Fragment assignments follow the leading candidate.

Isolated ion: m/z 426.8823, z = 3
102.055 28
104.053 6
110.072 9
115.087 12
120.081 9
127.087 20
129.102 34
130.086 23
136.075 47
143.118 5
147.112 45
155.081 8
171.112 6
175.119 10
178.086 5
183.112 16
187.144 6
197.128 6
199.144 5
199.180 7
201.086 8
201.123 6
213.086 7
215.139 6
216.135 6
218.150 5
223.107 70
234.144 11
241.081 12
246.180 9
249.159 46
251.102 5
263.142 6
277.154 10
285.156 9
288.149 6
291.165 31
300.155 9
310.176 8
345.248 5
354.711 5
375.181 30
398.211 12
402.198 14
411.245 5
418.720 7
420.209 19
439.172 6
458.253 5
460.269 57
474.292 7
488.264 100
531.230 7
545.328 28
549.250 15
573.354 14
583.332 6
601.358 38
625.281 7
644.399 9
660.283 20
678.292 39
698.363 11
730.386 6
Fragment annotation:
  488.264 b4
  460.269 a4
  147.112 y1
  678.292 y6
  129.102 y1-H2O
  291.165 y3
  375.181 b3
  102.055 imm. E
  130.086 y1-NH3
  660.283 y6-H2O
  420.209 y4
  549.250 y5
  402.198 y4-H2O
  234.144 y2
  288.149 b2
  104.053 imm. M
  216.135 y2-H2O
  730.386 b6
  583.332 b5-H2O
Suggested sequence: RMSLIEEEGSK
Chance of being right: 99%
Mods: none; Chemical formula: C52H91N15O20S; Calculated mass: 1277.6286 Da; Share of listed intensity explained: 47%; Cleavages seen: 9 of 10; Protein's organism: Homo sapiens; Precursor neutral mass: 1277.625 Da

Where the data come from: Sample origin: Homo sapiens. Conditions of this sample: material: cell line; strain: TYKNUCP. Digestion of the proteins employed trypsin. The fragments were produced by HCD.